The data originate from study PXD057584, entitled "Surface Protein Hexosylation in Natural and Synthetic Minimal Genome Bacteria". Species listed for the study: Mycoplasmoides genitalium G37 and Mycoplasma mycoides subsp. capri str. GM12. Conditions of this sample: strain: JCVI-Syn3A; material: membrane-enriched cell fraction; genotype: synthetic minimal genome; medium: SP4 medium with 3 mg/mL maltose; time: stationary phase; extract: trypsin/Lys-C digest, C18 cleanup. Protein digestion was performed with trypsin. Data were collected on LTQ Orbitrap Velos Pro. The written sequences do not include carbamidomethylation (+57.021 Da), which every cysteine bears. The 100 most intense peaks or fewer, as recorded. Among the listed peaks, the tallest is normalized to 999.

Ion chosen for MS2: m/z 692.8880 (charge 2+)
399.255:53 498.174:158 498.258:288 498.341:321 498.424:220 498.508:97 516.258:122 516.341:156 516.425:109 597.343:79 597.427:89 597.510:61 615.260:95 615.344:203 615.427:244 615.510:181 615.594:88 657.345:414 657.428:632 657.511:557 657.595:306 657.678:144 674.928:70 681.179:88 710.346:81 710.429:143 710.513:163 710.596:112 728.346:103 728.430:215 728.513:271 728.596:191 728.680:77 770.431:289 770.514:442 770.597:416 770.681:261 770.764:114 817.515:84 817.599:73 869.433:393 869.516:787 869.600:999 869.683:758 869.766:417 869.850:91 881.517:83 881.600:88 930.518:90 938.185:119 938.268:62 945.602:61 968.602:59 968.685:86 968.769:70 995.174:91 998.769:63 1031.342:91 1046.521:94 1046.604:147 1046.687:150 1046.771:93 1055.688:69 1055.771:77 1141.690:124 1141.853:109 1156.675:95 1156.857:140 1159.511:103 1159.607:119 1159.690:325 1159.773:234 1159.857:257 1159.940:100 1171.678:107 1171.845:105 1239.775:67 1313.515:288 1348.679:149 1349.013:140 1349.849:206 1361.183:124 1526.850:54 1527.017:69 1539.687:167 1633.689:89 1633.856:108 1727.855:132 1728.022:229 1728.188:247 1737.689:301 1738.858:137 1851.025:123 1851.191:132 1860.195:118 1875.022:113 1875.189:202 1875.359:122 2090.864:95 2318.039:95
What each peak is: 657.345 is y6 | 770.431 is y7 +L | 869.516 is y8 +V | 968.602 is y9 +V | 1156.675 is y11 +TS | 516.258 is b5 | 615.344 is b6 +V | 728.430 is b7 +L | 498.258 is b5-H2O | 597.343 is b6-H2O | 710.429 is b7-H2O
Peptide call: DITSVVLPNADLK
Confidence: 0.90
Modifications: none | Elemental formula: C61H105N15O21 | Calculated monoisotopic mass: 1383.7609 Da | Explained intensity: 15% | Bonds covered: 5 of 12 | Protein: Cytidylate kinase (cmk, Q6MTJ7) | Residues: 126-138 | Neutral mass: 1383.761 Da | Residues whose order the peaks leave open: D1-I2, T3-S4, P8-K13